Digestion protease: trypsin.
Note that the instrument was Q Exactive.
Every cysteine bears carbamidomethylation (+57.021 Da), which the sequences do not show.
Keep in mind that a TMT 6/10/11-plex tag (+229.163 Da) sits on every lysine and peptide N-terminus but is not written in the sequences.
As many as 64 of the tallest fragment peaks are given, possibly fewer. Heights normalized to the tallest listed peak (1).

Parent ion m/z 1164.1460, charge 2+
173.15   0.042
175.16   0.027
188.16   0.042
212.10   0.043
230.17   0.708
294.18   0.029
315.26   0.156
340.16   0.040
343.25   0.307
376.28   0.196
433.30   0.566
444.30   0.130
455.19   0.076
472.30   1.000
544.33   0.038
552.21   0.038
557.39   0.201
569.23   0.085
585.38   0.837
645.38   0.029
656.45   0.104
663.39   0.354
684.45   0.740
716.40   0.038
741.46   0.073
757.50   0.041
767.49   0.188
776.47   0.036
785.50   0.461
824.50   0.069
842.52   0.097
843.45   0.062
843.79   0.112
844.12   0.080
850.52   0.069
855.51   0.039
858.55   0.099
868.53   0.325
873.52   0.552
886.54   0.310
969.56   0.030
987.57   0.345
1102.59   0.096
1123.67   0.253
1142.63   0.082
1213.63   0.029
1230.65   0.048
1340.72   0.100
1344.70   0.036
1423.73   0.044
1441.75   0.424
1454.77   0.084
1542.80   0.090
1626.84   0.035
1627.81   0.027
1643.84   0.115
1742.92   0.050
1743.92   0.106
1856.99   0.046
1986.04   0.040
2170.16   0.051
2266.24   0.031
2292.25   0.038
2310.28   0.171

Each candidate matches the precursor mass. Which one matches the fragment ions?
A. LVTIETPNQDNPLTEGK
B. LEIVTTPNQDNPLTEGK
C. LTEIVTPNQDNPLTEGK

Answer: B (LEIVTTPNQDNPLTEGK).

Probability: 95%
Next best: LEIVTTPNQDNPITEGK (5%)
Identified fragments for the first candidate:
212.10 int(PN)
230.17 whole tag
315.26 a1
340.16 int(PNQ)
343.25 b1
376.28 y1
433.30 y2
444.30 a2
455.19 int(PNQD)
472.30 b2
544.33 y3-H2O
557.39 a3
569.23 int(PNQDN)
585.38 b3
645.38 y4-H2O
656.45 a4
663.39 y4
684.45 b4
757.50 a5
767.49 b5-H2O
776.47 y5
785.50 b5
855.51 y6-H2O
858.55 a6
868.53 b6-H2O
873.52 y6
886.54 b6
969.56 y7-H2O
987.57 y7
1102.59 y8
1213.63 y9-NH3
1230.65 y9
1340.72 b10
1344.70 y10
1423.73 y11-H2O
1441.75 y11
1454.77 b11
1542.80 y12
1643.84 y13
1742.92 y14